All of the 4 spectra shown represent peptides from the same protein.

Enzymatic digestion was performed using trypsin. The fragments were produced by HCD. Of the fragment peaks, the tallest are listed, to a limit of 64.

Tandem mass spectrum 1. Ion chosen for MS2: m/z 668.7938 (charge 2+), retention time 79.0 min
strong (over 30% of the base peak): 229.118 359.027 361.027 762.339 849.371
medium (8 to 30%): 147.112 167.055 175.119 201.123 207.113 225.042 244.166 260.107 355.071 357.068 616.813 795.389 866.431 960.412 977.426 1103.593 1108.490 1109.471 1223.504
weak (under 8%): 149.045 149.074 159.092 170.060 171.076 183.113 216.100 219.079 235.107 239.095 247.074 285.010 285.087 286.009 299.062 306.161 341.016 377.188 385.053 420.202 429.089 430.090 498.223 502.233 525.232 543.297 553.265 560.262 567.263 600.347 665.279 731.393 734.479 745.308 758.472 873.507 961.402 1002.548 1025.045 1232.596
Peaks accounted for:
- y1, 175.119
- y2, 306.161
- y3, 420.202
- y5, 665.279
- y6, 762.339
- y7, 849.371
- y8, 977.426
- y9, 1108.490
- y10, 1223.504
- b2, 229.118
- y6-NH3, 745.308
- y8-NH3, 960.412
- a2, 201.123
Candidate sequences:
- IDMQSPNMNMR - 0.99

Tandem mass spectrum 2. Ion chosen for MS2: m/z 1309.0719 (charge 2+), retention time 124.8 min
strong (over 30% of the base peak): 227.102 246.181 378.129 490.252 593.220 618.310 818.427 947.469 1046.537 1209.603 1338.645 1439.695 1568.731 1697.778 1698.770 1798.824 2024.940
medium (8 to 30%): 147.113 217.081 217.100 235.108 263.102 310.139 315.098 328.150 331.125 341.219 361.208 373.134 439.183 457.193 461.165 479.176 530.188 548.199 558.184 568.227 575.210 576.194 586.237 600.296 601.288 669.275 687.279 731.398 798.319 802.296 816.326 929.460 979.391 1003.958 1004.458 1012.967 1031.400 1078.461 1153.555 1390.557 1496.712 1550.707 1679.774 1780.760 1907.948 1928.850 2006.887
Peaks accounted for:
- y1, 147.113
- y2, 246.181
- y3, 361.208
- y4, 490.252
- y5, 618.310
- y6, 731.398
- y7, 818.427
- y8, 947.469
- y9, 1046.537
- y10, 1209.603
- y11, 1338.645
- y12, 1439.695
- y13, 1568.731
- y14, 1697.778
- y15, 1798.824
- y17, 2024.940
- y17++, 1012.967
- b2, 263.102
- b3, 378.129
- b4, 479.176
- b5, 593.220
- y5-H2O, 600.296
- y5-NH3, 601.288
- y8-H2O, 929.460
- y13-H2O, 1550.707
- y14-H2O, 1679.774
- y17-H2O, 2006.887
- y17-H2O++, 1003.958
- y17-NH3++, 1004.458
- b4-H2O, 461.165
- b5-H2O, 575.210
- b5-NH3, 576.194
- b7-NH3, 802.296
- b9-H2O, 1031.400
- a2, 235.108
- internal-DT, 217.081
- internal-PE, 227.102
- internal-PET-H2O, 310.139
- internal-PET, 328.150
- internal-DTN, 331.125
- internal-QED, 373.134
- internal-PETE, 457.193
- internal-PETEE, 586.237
- internal-PETEET, 687.279
- y14 13C, 1698.770
Candidate sequences:
- FDDTNPETEETEYVESIQEDVK - 0.99

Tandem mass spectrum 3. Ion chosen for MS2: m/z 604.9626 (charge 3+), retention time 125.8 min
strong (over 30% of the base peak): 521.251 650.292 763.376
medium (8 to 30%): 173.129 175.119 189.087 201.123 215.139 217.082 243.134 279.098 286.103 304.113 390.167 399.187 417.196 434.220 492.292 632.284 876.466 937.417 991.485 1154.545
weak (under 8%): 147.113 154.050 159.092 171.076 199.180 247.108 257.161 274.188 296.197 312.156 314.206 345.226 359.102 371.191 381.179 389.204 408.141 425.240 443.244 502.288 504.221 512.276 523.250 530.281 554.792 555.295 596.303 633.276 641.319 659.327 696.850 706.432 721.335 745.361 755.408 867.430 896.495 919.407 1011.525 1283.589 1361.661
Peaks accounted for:
- y1, 175.119
- y2, 274.188
- y3, 434.220
- y4, 521.251
- y5, 650.292
- y6, 763.376
- y7, 876.466
- y8, 991.485
- y9, 1154.545
- y10, 1283.589
- b2, 217.082
- b3, 304.113
- b4, 417.196
- b5, 530.281
- b6, 659.327
- b8, 937.417
- y2-NH3, 257.161
- y4-NH3, 504.221
- y5-H2O, 632.284
- y6-H2O, 745.361
- b3-H2O, 286.103
- b4-H2O, 399.187
- b5-H2O, 512.276
- b6-H2O, 641.319
- b8-H2O, 919.407
- b12-H2O, 1361.661
- a2, 189.087
- a4, 389.204
- a5, 502.288
- internal-SI-CO, 173.129
- internal-SI, 201.123
- internal-IE-CO, 215.139
- internal-IE, 243.134
- internal-YD, 279.098
- internal-SII-H2O, 296.197
- internal-SII, 314.206
- internal-EYD, 408.141
Candidate sequences:
- SESIIEYDILESC(cam)VR - 0.99

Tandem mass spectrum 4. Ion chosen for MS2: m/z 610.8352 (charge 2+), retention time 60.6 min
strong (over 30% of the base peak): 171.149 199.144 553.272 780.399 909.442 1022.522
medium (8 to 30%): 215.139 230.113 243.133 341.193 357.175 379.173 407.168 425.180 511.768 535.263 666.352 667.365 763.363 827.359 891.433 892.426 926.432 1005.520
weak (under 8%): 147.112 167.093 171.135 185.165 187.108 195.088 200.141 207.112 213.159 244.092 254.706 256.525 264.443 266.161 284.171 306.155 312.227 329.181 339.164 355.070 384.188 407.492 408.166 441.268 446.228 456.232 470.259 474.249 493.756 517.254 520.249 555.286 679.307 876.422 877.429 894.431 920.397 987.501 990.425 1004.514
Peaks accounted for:
- y1, 147.112
- y2, 284.171
- y3, 341.193
- y5, 553.272
- y6, 666.352
- y7, 780.399
- y8, 909.442
- y9, 1022.522
- y9++, 511.768
- b2, 199.144
- b3, 312.227
- b4, 441.268
- y2-H2O, 266.161
- y5-H2O, 535.263
- y8-H2O, 891.433
- y9-H2O, 1004.514
- a2, 171.149
- internal-GH-CO, 167.093
- internal-VI-CO, 185.165
- internal-GH, 195.088
- internal-VI, 213.159
- internal-IE-CO, 215.139
- internal-IE, 243.133
- internal-EN, 244.092
- internal-IEN-H2O, 339.164
- internal-IEN, 357.175
- internal-PDGH, 407.168
- internal-IENL, 470.259
Candidate sequences:
- VVIENLPDGHK - 0.99

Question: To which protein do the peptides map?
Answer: Glutamine--tRNA ligase (glnS, A0A1Z3N9S1, Bdellovibrio bacteriovorus).

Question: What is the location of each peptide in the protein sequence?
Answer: FDDTNPETEETEYVESIQEDVK (70-91), IDMQSPNMNMR (181-191), SESIIEYDILESCVR (323-337), VVIENLPDGHK (356-366).

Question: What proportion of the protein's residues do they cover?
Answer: 59 of 559 residues covered (11%).